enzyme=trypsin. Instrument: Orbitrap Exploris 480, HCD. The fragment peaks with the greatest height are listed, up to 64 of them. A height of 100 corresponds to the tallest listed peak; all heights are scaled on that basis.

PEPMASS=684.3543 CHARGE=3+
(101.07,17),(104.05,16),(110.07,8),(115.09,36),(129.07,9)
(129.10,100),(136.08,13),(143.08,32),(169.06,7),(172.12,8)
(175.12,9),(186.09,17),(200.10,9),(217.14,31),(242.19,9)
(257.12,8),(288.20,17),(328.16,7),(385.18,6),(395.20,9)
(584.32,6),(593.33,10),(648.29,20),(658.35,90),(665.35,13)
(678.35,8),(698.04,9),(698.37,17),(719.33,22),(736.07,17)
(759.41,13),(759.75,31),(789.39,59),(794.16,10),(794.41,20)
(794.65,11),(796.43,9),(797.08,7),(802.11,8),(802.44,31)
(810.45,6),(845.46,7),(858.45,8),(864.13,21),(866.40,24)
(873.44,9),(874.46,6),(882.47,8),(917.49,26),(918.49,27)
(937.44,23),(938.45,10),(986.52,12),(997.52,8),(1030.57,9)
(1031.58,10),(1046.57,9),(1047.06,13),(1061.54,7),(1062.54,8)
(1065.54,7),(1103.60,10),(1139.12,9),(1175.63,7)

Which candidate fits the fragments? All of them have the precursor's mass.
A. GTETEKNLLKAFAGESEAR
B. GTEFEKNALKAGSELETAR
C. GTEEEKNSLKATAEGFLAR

A, namely GTETEKNLLKAFAGESEAR. Matching the b and y ions to the spectrum gives 11 for A, 4 for B and 3 for C.

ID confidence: 0.99
Identified fragments:
175.12 y1+
648.29 y6+
719.33 y7+
866.40 y8+
937.44 y9+
1065.54 y10+
882.47 y16++
997.52 y18++
873.44 b8+
986.52 b9+
593.33 b11++
584.32 b11-H2O++
658.35 b12-NH3++
678.35 precursor-H2O+++
Apparently also in the isolation window: AAGQQAIVSNREAGYALIKMPSGEIR/4 at m/z 683.37, with b2+ 143.08, b3+ 200.10, y2+ 288.20, b4+ 328.16, y7+ 789.39, y8+ 917.49, y9+ 1030.57